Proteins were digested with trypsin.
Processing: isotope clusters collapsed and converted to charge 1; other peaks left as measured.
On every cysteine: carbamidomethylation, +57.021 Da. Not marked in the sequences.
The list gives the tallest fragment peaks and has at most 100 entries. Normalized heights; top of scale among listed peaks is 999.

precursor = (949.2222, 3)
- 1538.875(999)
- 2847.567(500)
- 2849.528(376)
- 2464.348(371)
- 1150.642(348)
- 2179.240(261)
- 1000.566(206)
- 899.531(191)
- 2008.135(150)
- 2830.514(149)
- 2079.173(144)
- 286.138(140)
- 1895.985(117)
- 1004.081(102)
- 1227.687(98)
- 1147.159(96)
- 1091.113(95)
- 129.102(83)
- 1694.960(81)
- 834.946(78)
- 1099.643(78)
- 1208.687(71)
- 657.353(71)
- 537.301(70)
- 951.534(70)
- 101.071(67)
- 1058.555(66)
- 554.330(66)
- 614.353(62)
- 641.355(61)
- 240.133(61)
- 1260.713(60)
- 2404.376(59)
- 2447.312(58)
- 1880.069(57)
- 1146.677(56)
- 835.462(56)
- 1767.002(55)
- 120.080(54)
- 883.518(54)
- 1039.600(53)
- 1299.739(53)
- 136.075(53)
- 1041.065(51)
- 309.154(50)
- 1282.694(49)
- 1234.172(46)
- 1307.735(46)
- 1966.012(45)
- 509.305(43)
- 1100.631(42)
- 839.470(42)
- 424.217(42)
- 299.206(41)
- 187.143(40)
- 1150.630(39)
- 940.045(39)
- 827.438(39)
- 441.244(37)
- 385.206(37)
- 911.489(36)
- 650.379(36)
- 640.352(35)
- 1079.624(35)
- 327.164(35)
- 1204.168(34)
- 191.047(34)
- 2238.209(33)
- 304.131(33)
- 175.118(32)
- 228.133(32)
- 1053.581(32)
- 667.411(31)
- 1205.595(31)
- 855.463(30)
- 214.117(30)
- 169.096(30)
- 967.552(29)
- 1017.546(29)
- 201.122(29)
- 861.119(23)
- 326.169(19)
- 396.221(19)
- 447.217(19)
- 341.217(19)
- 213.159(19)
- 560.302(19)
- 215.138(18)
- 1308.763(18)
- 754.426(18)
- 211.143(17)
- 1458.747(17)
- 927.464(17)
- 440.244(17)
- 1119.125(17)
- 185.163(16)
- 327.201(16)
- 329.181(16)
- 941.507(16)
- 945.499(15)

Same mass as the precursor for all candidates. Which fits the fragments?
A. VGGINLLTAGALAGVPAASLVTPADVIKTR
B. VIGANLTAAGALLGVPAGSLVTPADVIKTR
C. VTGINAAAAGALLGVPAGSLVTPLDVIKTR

VGGINLLTAGALAGVPAASLVTPADVIKTR, choice A. Matches (b and y ions) = 21 for A, 8 for B and 2 for C.

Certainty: confident, 99%
Assignments:
- 129.102: a_2
- 175.118: y_1
- 214.117: b_3
- 228.133: int. GGI
- 240.133: int. PAA
- 286.138: int. ADV
- 299.206: a_4
- 327.164: int. PAAS
- 327.201: b_4
- 341.217: int. INL
- 424.217: b_5-17
- 441.244: b_5
- 537.301: b_6-17
- 554.330: b_6
- 650.379: y_12^2
- 667.411: b_7
- 839.470: y_17-17^2
- 883.518: y_18^2
- 899.531: y_8
- 940.045: y_19^2
- 967.552: b_11
- 1000.566: y_9
- 1004.081: y_21^2
- 1039.600: y_22^2
- 1099.643: y_10
- 1146.677: y_24^2
- 1208.687: b_14
- 1299.739: y_12
- 1538.875: y_15
- 1694.960: y_17
- 2179.240: y_23